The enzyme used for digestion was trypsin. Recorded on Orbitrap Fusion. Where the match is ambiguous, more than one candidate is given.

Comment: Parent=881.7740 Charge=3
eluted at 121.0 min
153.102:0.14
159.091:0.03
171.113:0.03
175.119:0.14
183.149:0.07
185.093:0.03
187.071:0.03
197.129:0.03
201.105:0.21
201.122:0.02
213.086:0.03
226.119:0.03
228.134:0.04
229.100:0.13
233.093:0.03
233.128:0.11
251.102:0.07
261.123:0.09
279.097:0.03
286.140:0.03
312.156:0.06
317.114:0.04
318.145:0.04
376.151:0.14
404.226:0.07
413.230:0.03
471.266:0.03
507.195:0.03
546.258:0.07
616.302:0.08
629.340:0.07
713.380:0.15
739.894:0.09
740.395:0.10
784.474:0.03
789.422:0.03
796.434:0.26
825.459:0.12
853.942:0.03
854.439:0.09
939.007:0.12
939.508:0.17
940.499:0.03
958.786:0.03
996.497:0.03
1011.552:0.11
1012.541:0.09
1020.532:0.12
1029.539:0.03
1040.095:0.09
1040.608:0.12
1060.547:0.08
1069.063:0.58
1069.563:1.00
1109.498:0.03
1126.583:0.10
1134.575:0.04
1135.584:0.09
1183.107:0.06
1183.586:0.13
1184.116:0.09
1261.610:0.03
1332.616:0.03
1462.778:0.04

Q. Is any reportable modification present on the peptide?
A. No reportable modification.

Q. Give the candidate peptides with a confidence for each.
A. YDPMPYGLDLPVRDWPVGTPGAAR
Conf.: near certain, 99%
Close rivals: none close

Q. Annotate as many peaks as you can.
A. 159.091 imm. W | 175.119 y1+ | 226.119 int PGA | 251.102 a2+ | 279.097 b2+ | 286.140 int GLD | 318.145 int PYG | 376.151 b3+ | 404.226 y9-H2O++ | 413.230 y9++ | 471.266 y5+ | 507.195 b4+ | 546.258 int PYGLD | 629.340 y7+ | 739.894 y14++ | 740.395 y14++ M+1 | 796.434 y15++ | 825.459 y9+ | 853.942 y16++ | 939.007 y18++ | 939.508 y18++ M+1 | 1011.552 y10+ | 1020.532 y19++ | 1060.547 y20-NH3++ | 1069.063 y20++ | 1069.563 y20++ M+1 | 1126.583 y11+ | 1134.575 y21++ | 1183.107 y22++

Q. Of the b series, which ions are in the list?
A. b2, b3 and b4.